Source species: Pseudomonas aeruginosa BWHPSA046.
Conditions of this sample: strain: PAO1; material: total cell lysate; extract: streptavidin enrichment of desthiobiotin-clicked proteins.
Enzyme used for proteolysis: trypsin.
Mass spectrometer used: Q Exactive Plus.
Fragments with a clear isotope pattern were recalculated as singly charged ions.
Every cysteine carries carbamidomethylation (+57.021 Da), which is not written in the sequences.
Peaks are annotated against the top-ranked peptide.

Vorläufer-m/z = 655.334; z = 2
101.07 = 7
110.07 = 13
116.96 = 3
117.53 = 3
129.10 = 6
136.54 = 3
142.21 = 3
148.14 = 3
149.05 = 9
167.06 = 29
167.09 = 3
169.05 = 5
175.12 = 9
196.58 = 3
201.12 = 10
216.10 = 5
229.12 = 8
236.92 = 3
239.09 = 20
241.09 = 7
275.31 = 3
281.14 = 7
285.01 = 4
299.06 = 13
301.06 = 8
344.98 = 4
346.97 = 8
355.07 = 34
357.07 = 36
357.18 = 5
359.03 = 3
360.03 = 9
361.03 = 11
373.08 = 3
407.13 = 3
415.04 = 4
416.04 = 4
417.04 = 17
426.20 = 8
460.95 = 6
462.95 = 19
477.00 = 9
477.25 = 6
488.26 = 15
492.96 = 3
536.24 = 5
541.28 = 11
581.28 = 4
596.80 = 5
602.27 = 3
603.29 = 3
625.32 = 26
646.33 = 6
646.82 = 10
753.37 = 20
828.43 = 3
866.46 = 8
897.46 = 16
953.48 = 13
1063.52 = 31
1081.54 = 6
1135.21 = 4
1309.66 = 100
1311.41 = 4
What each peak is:
- y1, 175.12
- y4, 488.26
- y5, 625.32
- y6, 753.37
- y7, 866.46
- y8, 953.48
- y8^2, 477.25
- y9, 1081.54
- y9^2, 541.28
- b2, 229.12
- b3, 357.18
- y9-H2O, 1063.52
- y10-H2O^2, 596.80
- b4-H2O, 426.20
- a2, 201.12
- precursor-H2O^2, 646.33
- precursor-NH3^2, 646.82
- precursor, 1309.66
- imm Q, 101.07
- imm H, 110.07
Rank 1: VEQSIQHGQQR (99%)
Modifications: none; Matched intensity: 47%; Backbone bonds with an ion: 7 of 10; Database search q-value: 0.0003; Observed mass: 1308.653 Da; Stretches of unproven order: V1-E2, G8-Q10